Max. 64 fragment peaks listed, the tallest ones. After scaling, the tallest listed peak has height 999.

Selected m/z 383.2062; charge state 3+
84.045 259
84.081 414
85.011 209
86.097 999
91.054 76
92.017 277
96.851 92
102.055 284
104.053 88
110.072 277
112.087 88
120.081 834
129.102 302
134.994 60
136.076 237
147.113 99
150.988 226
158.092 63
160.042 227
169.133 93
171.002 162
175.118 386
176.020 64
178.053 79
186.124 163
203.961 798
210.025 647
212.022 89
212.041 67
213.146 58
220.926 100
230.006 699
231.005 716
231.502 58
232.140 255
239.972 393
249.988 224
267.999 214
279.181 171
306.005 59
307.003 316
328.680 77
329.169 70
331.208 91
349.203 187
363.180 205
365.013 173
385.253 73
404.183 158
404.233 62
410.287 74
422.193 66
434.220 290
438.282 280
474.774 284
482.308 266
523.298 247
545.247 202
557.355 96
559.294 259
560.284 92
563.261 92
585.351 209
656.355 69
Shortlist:
* ARPLFEAMGR (0.99)
Modified residues: none | Elemental formula: C50H82N16O13S | Precursor error: -0.0 ppm | Bond coverage: 6 of 9 | From protein: NAD-dependent L-serine dehydrogenase (PA0743, Q9I5I6) | Protein's organism: Pseudomonas aeruginosa | Order taken from the database: A1-L4
What each peak is:
84.045 259 immonium E-H2O
84.081 414 none
85.011 209 none
86.097 999 immonium L/I
91.054 76 none
92.017 277 none
96.851 92 none
102.055 284 immonium E
104.053 88 immonium M
110.072 277 none
112.087 88 immonium R-NH3
120.081 834 immonium F
129.102 302 none
134.994 60 none
136.076 237 none
147.113 99 none
150.988 226 none
158.092 63 y1-NH3+
160.042 227 none
169.133 93 none
171.002 162 none
175.118 386 y1+
176.020 64 none
178.053 79 none
186.124 163 none
203.961 798 none
210.025 647 none
212.022 89 none
212.041 67 none
213.146 58 none
220.926 100 none
230.006 699 none
231.005 716 none
231.502 58 none
232.140 255 y2+
239.972 393 none
249.988 224 none
267.999 214 none
279.181 171 none
306.005 59 none
307.003 316 none
328.680 77 none
329.169 70 none
331.208 91 none
349.203 187 none
363.180 205 y3+
365.013 173 none
385.253 73 none
404.183 158 none
404.233 62 none
410.287 74 a4+
422.193 66 none
434.220 290 y4+
438.282 280 b4+
474.774 284 none
482.308 266 none
523.298 247 none
545.247 202 y5-H2O+
557.355 96 a5+
559.294 259 none
560.284 92 none
563.261 92 y5+
585.351 209 b5+
656.355 69 none

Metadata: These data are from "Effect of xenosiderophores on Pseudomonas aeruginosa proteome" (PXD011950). Species: Pseudomonas aeruginosa PAO1. The sample: strain: PAO1; material: cell lysate; medium: iron-starvation medium. The protease used was trypsin. Spectra from Q Exactive.